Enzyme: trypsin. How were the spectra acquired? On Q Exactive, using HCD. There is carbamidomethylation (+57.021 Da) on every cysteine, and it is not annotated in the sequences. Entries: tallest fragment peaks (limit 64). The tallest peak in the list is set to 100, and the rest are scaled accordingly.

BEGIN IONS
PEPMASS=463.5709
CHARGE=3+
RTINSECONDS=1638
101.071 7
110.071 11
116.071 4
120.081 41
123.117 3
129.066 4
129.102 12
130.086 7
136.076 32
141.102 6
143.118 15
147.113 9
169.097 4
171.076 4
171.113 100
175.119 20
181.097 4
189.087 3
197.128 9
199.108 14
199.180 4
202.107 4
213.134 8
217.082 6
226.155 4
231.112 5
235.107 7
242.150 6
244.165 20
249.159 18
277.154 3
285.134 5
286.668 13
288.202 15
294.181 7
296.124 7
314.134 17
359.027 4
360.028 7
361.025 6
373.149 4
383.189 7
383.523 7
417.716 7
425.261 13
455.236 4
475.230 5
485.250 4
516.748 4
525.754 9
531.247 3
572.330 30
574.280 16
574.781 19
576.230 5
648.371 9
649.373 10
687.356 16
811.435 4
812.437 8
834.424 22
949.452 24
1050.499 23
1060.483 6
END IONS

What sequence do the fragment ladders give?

The precursor at m/z 463.5709 with charge 3+ has a neutral mass of 1387.691 Da.

y series, read from the C-terminus, beginning at water plus a proton (19.018):
y1 175.119: +156.101 = R
y2 288.202: +113.083 = L/I
y3 425.261: +137.059 = H
y4 572.330: +147.069 = F
y5 687.356: +115.026 = D
y6 834.424: +147.068 = F
y7 949.452: +115.028 = D
y8 1050.499: +101.047 = T
From the final y ion to the full peptide (MH+): 338.20 = an unassigned stretch

Start at 1.007 (a proton) and follow the b series from the N-terminus:
b2 171.113: +170.106 = a gap that may be A + V, or G + L/I (this step gives no order)
b3 242.150: +71.037 = A

The complement of y 1050.499 lies 97.06 from b 242.150: P

Reading, N- to C-terminus: {170.106}APTDFDFHLR (unresolved stretches are given as masses). Leu and Ile weigh the same, so both are written L.

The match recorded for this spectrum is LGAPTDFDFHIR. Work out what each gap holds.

170.106 Da is LG, whose residues add up to 170.106.
Calculated mass 1387.688 Da; observed 1387.691 Da.

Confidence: 0.99
Fragment annotation: 101.071 (internal GA-CO), 110.071 (imm H), 120.081 (imm F), 129.066 (internal GA), 141.102 (internal AP-CO), 143.118 (a2), 169.097 (internal AP), 171.113 (b2), 175.119 (y1), 181.097 (internal PT-H2O), 189.087 (internal TD-CO), 199.108 (internal PT), 213.134 (y3++), 217.082 (internal TD), 242.150 (b3), 285.134 (internal FH), 286.668 (y4++), 288.202 (y2), 296.124 (internal PTD-H2O), 314.134 (internal PTD), 383.189 (y9+++), 383.523 (y9+++ isotope), 417.716 (y6++), 425.261 (y3), 475.230 (y7++), 516.748 (y8-H2O++), 525.754 (y8++), 572.330 (y4), 574.280 (y9++), 574.781 (y9++ isotope), 576.230 (internal PTDFD), 687.356 (y5), 834.424 (y6), 949.452 (y7), 1050.499 (y8)